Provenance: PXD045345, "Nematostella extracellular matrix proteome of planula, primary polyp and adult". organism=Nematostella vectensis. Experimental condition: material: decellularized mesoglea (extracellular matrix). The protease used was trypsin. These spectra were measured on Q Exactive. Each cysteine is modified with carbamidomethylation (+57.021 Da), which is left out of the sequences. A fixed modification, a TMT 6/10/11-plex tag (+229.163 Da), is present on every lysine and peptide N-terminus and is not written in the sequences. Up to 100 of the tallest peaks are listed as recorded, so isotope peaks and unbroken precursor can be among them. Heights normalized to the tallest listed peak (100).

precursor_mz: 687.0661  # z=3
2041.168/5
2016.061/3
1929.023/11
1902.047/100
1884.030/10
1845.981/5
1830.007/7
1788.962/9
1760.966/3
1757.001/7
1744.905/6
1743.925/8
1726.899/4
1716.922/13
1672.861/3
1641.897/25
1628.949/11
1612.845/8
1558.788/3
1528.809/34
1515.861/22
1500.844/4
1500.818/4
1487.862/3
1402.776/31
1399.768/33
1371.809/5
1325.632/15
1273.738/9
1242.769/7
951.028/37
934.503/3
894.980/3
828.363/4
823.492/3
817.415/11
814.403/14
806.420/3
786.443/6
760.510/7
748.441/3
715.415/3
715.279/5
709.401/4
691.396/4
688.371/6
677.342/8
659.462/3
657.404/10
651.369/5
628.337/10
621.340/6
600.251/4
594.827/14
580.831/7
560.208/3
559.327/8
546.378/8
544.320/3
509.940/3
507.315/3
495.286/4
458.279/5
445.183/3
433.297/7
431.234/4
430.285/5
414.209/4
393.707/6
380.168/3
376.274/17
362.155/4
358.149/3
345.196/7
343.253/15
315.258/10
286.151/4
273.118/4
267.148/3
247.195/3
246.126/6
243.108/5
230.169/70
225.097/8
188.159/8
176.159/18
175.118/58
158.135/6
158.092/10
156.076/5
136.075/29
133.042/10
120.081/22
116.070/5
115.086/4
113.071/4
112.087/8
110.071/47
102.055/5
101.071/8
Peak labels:
ion	m/z
y(1)	175.118
y(3)	431.234
y(4)	544.320
y(5)	657.404
y(6)	786.443
y(8)	1242.769
y(9)	1371.809
y(10)	1500.844
y(12)	1716.922
b(1)	343.253
b(2)	430.285
b(3)	559.327
b(5)	817.415
b(7)	1273.738
b(8)	1402.776
b(9)	1515.861
b(10)	1628.949
b(11)	1757.001
y(1)-NH3	158.092
y(2)-NH3	286.151
y(3)-NH3	414.209
a(1)	315.258
a(9)	1487.862
int EEVK	715.415
imm. Q	101.071
imm. E	102.055
imm. R-NH3	112.087
tag ion	230.169
Match: LSEEEVKEILQQR
Confidence in the match: 99%
Also possible: none in contention
PTMs: only the fixed ones | Calculated mass: 2058.1727 Da | Bonds covered: 11 of 12 | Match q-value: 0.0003 | Neutral mass: 2058.176 Da | Order not fixed by the main ion series: V6-K7